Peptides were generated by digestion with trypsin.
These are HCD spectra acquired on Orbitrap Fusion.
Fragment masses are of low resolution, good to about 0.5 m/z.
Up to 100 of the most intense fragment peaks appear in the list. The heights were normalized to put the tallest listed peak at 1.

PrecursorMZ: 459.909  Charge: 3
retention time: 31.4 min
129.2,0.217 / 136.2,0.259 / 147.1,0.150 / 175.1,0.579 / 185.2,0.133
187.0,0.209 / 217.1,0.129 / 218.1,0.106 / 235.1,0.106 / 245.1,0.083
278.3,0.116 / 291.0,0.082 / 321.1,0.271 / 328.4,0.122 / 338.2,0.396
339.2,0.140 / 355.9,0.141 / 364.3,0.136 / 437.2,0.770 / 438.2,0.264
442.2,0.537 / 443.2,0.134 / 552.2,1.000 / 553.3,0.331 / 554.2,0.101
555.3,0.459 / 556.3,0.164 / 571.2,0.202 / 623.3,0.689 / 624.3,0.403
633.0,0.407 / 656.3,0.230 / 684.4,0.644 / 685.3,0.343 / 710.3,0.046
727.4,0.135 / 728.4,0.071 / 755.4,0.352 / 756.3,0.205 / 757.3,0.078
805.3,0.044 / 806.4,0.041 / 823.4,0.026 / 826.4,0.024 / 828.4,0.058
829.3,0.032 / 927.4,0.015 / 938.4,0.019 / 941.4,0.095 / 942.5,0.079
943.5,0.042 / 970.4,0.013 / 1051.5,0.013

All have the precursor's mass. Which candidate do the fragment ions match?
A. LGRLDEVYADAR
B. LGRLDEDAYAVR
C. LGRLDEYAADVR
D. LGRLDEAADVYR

It's D: LGRLDEAADVYR. Ion matches (b and y): 9 for A, 9 for B, 9 for C and 15 for D.

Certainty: almost certain, 99%
Labelled peaks:
175.1  y(1)
338.2  y(2)
437.2  y(3)
552.2  y(4)
623.3  y(5)
823.4  y(7)
938.4  y(8)
1051.5  y(9)
633.0  y(11)(2+)
555.3  b(5)
278.3  b(5)(2+)
684.4  b(6)
755.4  b(7)
826.4  b(8)
941.4  b(9)
321.1  y(2)-NH3
805.3  y(7)-H2O
136.2  immonium Y
438.2  y(3) 13C
553.3  y(4) 13C
556.3  b(5) 13C
685.3  b(6) 13C
756.3  b(7) 13C